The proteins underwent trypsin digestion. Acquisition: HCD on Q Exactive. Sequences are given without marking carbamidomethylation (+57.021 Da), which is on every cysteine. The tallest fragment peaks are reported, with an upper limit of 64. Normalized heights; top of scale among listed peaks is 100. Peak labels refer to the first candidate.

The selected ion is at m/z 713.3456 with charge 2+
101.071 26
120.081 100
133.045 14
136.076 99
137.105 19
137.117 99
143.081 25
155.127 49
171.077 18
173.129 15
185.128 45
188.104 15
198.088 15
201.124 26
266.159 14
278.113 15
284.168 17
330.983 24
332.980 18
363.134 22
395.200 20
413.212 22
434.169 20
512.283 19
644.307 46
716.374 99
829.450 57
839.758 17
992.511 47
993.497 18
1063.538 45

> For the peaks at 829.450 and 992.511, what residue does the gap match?
The spacing of 163.061 matches tyrosine (Y), whose residue mass is 163.063.

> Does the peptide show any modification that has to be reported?
Yes. The peptide carries the following: oxidation on M3 and a heavy SILAC label on K12.

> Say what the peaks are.
155.127: y1, 284.168: y2, 413.212: y3, 512.283: y4, 716.374: y6, 829.450: y7, 992.511: y8, 1063.538: y9, 363.134: b3, 434.169: b4, 137.117: y1-18, 266.159: y2-18, 395.200: y3-18, 198.088: b2-18, 188.104: a2, 120.081: imm. F, 136.076: imm. Y

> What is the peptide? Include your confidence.
NTM(+15.99)AYIGFVEEK(+8.01)
How sure: 0.99
Runners-up: none in contention

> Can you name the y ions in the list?
y1, y2, y3, y4, y6, y7, y8 and y9.

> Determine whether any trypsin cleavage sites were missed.
No site was missed.

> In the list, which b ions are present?
b3 and b4.

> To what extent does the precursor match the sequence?
Calculated m/z 713.3441 implies an error of +2.1 ppm.